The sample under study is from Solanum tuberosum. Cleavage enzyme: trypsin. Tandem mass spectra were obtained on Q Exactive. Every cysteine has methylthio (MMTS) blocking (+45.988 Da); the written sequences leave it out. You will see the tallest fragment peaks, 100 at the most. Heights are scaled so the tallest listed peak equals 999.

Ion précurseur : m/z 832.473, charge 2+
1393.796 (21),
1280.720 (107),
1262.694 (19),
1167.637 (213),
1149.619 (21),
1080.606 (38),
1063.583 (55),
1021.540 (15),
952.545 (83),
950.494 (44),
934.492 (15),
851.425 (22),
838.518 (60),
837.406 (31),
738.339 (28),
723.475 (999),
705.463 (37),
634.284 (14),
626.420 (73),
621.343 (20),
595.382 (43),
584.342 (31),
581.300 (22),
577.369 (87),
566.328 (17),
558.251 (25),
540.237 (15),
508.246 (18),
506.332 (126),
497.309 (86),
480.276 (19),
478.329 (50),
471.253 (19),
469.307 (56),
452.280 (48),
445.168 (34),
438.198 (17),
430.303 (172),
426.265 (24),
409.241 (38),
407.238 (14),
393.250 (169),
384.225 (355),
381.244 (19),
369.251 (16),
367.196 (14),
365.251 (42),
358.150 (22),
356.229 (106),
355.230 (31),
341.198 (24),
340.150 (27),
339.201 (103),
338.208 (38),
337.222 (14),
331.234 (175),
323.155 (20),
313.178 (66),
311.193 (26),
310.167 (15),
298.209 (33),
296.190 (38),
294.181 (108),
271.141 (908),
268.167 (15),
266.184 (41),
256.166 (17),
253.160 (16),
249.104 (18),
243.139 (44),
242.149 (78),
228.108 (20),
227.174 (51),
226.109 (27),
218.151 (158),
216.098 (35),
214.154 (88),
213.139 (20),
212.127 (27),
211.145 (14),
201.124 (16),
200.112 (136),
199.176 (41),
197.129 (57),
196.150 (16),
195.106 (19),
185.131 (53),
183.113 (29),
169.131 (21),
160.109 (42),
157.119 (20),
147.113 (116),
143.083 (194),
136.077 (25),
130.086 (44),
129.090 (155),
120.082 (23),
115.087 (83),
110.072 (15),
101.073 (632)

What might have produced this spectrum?
AAQILSQNDPPVVLAK
How sure: 0.99
Next best: nothing close

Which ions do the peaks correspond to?
101.073 imm(Q) | 115.087 a2 | 130.086 y1-NH3 | 143.083 b2 | 147.113 y1 | 185.131 internal LA | 197.129 internal PV | 201.124 y2-NH3 | 214.154 internal QI-CO | 216.098 internal SQ | 218.151 y2 | 227.174 internal IL | 242.149 internal QI | 271.141 b3 | 294.181 internal PPV | 331.234 y3 | 356.229 a4 | 367.196 b4-NH3 | 384.225 b4 | 393.250 internal PPVV | 430.303 y4 | 445.168 internal SQND | 497.309 b5 | 506.332 internal PPVVL | 566.328 b6-H2O | 577.369 internal PPVVLA | 584.342 b6 | 626.420 y6 | 723.475 y7 | 952.545 y9 | 1063.583 y10-NH3 | 1080.606 y10 | 1149.619 y11-H2O | 1167.637 y11 | 1280.720 y12 | 1393.796 y13